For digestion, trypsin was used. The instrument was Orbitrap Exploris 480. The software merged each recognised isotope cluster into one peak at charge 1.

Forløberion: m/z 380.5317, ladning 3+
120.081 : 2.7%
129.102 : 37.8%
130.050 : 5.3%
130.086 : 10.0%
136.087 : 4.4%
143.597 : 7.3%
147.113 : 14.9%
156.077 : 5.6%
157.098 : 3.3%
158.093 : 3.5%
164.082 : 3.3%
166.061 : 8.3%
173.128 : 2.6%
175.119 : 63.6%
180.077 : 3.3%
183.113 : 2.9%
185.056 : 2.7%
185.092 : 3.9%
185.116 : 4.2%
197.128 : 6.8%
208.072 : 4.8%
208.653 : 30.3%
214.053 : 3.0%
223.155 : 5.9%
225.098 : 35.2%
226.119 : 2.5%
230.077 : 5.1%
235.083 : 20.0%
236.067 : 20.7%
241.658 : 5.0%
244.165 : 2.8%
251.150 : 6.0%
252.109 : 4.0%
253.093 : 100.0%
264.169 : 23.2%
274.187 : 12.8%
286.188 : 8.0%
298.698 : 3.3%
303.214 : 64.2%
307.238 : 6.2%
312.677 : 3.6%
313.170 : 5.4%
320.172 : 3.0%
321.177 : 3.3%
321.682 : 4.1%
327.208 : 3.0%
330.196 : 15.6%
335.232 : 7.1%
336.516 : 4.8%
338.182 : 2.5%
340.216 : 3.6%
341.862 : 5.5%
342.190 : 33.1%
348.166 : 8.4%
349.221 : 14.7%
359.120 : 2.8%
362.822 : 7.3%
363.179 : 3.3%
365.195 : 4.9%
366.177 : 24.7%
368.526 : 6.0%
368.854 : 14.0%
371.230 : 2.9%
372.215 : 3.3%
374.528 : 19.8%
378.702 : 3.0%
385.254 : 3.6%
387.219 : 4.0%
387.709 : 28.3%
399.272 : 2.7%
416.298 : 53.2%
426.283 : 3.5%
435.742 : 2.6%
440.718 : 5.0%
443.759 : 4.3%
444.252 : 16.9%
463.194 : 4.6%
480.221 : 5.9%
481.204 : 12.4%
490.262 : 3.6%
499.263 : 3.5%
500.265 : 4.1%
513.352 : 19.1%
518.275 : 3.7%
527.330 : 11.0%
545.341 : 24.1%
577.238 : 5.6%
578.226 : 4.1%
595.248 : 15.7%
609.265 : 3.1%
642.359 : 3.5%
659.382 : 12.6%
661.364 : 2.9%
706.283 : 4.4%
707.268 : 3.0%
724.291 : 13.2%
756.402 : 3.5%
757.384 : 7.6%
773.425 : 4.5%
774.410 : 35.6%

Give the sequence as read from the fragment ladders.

Precursor record: m/z 380.5317 | charge 3+ | neutral mass 1138.573 Da.

From the C-terminus, the y series, with water plus one proton (19.018) as its origin:
y1 175.119: +156.101 = R
y2 303.214: +128.095 = K
y3 416.298: +113.084 = L/I
y4 545.341: +129.043 = E
y5 659.382: +114.041 = N
y6 774.410: +115.028 = a gap consistent with D
Between the last y ion and the whole peptide (MH+): 365.17 = a gap that this step does not resolve

In the b series, reading runs from the N-terminus and begins at a proton (1.007):
b2 253.093: +252.086 = tentatively D + H, order unknown
b3 366.177: +113.084 = L/I
b4 481.204: +115.027 = a gap consistent with D
b5 595.248: +114.044 = N
b6 724.291: +129.043 = E
From the last b ion to the whole peptide (MH+, less water): 397.28 = a gap that this step does not resolve

Putting the steps together: <252.086>L<115.027>NELKR. This is not a full sequence. L is written for L/I.

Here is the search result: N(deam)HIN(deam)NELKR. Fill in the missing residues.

Gap 252.086 -> N(deam)H (252.086)
Gap 115.027 -> N(deam) (115.027)
Peptide mass: 1138.573 Da (calculated).

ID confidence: very high, 99%
Fragment annotation: y2-NH3 2+ at 143.597, y1-NH3 at 158.093, y1 at 175.119, y3 2+ at 208.653, internal-HI-CO at 223.155, a2 at 225.098, internal-N(deam)N at 230.077, b2-H2O at 235.083, b2-NH3 at 236.067, internal-HI at 251.150, b2 at 253.093, y4-H2O 2+ at 264.169, y2-NH3 at 286.188, y2 at 303.214, y5-NH3 2+ at 321.682, y5 2+ at 330.196, a3 at 338.182, y8 3+ at 342.190, b3-H2O at 348.166, internal-N(deam)NE at 359.120, b3 at 366.177, internal-ELK at 371.230, precursor-H2O 3+ at 374.528, y6-H2O 2+ at 378.702, y6 2+ at 387.709, y3-NH3 at 399.272, y3 at 416.298, y7-NH3 2+ at 435.742, y7 2+ at 444.252, b4-H2O at 463.194, internal-HIN(deam)N at 480.221, b4 at 481.204, y4-H2O at 527.330, y4 at 545.341, b5-H2O at 577.238, b5-NH3 at 578.226, b5 at 595.248, y5-NH3 at 642.359, y5 at 659.382, b6-H2O at 706.283, b6-NH3 at 707.268, b6 at 724.291, y6-H2O at 756.402, y6-NH3 at 757.384, y6 at 774.410